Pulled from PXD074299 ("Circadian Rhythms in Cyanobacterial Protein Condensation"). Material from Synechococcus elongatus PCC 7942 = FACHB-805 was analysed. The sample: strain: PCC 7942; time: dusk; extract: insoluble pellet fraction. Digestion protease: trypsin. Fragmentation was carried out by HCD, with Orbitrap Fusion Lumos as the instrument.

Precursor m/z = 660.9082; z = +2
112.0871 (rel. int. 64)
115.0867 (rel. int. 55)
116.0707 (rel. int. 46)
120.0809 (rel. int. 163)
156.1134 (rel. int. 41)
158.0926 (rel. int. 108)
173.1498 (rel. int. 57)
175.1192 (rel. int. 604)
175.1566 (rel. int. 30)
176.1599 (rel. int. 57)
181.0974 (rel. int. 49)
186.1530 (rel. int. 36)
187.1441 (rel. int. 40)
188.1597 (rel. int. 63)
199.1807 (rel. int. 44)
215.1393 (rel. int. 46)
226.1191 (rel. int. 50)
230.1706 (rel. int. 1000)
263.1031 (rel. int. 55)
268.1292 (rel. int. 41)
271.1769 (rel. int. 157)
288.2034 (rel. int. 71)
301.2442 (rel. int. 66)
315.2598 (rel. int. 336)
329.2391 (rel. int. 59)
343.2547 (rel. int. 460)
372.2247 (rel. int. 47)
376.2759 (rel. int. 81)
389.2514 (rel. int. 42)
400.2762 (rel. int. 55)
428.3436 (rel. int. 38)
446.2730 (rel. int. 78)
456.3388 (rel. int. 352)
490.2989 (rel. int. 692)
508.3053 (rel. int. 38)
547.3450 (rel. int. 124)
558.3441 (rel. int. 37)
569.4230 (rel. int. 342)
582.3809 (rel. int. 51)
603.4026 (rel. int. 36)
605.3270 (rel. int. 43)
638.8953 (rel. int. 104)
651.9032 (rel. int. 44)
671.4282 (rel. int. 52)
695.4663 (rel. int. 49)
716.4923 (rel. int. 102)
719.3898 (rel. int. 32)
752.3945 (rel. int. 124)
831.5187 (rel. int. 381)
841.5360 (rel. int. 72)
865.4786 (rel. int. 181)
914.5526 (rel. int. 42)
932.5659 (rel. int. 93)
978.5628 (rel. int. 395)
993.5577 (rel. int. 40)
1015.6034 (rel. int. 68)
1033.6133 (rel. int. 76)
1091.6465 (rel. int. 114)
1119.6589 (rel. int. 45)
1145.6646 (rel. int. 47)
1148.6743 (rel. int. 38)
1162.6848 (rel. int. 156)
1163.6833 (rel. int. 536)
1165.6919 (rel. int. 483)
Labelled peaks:
175.1192,y1 +R
288.2034,y2 +L
389.2514,y3 +T
490.2989,y4 +T
605.3270,y5 +D
752.3945,y6 +F
865.4786,y7 +I
978.5628,y8 +L
343.2547,b1 +(+229.16)-I
456.3388,b2 +L
569.4230,b3 +I
716.4923,b4 +F
831.5187,b5 +D
932.5659,b6 +T
1033.6133,b7 +T
158.0926,y1-NH3
271.1769,y2-NH3
372.2247,y3-NH3
914.5526,b6-H2O
1015.6034,b7-H2O
315.2598,a1
428.3436,a2
651.9032,prec-H2O 2+
187.1441,internal TL-CO
215.1393,internal TL
263.1031,internal FD
112.0871,Imm-R-NH3
120.0809,Imm-F
230.1706,whole tag
Assignment: (+229.16)-ILIFDTTLR
Confidence: confident, 99%
Competing matches: none in contention
Mods: a TMT 6/10/11-plex tag on the N-terminus
Elemental formula: C59[13C]4H106N13[15N]O16
Precursor mass error: +0.2 ppm
Backbone bonds with an ion: 8 of 8
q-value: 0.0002